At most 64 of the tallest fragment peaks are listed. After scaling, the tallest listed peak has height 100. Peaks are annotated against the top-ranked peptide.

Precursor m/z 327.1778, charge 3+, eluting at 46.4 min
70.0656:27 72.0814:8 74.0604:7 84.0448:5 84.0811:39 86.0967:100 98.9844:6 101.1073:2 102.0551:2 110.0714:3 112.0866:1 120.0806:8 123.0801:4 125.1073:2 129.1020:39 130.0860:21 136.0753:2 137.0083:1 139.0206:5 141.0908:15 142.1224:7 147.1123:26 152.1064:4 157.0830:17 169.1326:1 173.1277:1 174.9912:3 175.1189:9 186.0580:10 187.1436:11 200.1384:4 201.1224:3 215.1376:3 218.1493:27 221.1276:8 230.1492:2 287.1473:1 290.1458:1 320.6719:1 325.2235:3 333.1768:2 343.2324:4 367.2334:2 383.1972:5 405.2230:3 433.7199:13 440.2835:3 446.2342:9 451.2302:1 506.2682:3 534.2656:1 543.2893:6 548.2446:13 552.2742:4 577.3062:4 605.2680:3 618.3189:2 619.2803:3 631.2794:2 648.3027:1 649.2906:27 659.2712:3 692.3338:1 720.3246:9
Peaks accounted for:
147.1123	y1 +K
74.0604	y1++
218.1493	y2 +A
333.1768	y3 +N(+0.98)
618.3189	y5 +RE
383.1972	y6++ +F
433.7199	y7++ +T
215.1376	b2 +LT
129.1020	y1-H2O
130.0860	y1-NH3
200.1384	y2-H2O
201.1224	y2-NH3
187.1436	a2
405.2230	int TFR
534.2656	int TFRE
548.2446	int FREN(+0.98)
84.0448	imm. E-H2O
84.0811	imm. K-NH3
86.0967	imm. L/I
101.1073	imm. K
102.0551	imm. E
112.0866	imm. R-NH3
120.0806	imm. F
Proposed peptide: LTFREN(+0.98)AK (prob. 99%)
Mods: deamidation on N6; Theoretical neutral mass: 978.5134 Da; Error: -1.9 ppm; Explained intensity: 60%; Measured neutral mass: 978.512 Da

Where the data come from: The study covers Macaca mulatta and Rattus norvegicus. Recorded for this sample: material: dorsolateral prefrontal cortex; time: 25.3 years of age; age group: aged; extract: heat-stable fraction, total lysate (unenriched). Protease: trypsin. The instrument used was Q Exactive.